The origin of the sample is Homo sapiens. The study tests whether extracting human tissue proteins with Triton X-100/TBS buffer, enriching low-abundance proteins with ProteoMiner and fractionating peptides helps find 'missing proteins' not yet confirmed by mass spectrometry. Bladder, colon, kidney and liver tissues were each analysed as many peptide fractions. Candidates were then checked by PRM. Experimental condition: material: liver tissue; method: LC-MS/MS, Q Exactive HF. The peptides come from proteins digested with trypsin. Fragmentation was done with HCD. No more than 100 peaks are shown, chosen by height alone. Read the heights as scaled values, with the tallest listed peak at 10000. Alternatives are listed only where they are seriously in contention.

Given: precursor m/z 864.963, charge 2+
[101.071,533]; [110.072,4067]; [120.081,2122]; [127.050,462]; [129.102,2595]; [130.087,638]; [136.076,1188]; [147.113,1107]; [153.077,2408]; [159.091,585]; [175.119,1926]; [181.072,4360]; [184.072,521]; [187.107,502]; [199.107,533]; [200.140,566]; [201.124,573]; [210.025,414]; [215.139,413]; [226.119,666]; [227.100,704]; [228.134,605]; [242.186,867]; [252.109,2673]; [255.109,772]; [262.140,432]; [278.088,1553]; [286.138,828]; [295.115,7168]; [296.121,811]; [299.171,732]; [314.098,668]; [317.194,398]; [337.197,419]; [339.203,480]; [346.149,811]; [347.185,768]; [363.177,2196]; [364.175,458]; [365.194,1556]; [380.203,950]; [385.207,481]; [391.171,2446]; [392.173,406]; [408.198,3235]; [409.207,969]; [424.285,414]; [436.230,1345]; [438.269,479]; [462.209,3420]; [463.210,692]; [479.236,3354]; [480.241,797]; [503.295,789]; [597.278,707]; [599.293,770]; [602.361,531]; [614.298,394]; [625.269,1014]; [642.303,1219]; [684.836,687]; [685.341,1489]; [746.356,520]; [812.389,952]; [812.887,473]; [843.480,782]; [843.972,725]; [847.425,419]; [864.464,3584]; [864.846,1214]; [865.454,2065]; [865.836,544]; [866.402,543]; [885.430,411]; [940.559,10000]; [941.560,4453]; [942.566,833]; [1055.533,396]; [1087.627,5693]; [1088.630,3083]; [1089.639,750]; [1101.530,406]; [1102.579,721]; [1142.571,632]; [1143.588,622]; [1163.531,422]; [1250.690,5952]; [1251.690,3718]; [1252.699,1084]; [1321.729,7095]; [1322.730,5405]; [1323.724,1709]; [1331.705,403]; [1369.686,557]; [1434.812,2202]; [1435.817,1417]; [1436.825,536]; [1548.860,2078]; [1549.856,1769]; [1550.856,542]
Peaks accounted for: 175.119 (y(1)), 317.194 (y(3)), 503.295 (y(5)), 602.361 (y(6)), 940.559 (y(9)), 1087.627 (y(10)), 1250.690 (y(11)), 1321.729 (y(12)), 1434.812 (y(13)), 1548.860 (y(14)), 181.072 (b(1)), 295.115 (b(2)), 408.198 (b(3)), 479.236 (b(4)), 642.303 (b(5)), 278.088 (b(2)-17), 391.171 (b(3)-17), 462.209 (b(4)-17), 625.269 (b(5)-17), 153.077 (a(1)), 380.203 (a(3)), 187.107 (VS internal), 200.140 (NI-28 internal), 226.119 (PQ internal), 228.134 (NI internal), 299.171 (NIA internal), 339.203 (PQI internal), 438.269 (PQIV internal), 101.071 (immonium Q), 110.072 (immonium H), 120.081 (immonium F), 136.076 (immonium Y), 296.121 (b(2) isotope), 392.173 (b(3)-17 isotope), 463.210 (b(4)-17 isotope), 480.241 (b(4) isotope), 941.560 (y(9) isotope), 942.566 (y(9) 2nd isotope), 1088.630 (y(10) isotope), 1089.639 (y(10) 2nd isotope), 1251.690 (y(11) isotope), 1252.699 (y(11) 2nd isotope), 1322.730 (y(12) isotope), 1323.724 (y(12) 2nd isotope), 1435.817 (y(13) isotope), 1436.825 (y(13) 2nd isotope), 1549.856 (y(14) isotope), 1550.856 (y(14) 2nd isotope)
Candidate peptides:
1. (carb)-HNIAYFPQIVSVAAR	secure, 99%
Mods: carbamylation on the N-terminus
Elemental formula: C79H121N23O21
Bonds covered: 10 of 14
Source protein: Isochorismatase domain-containing protein 2 (ISOC2, Q96AB3)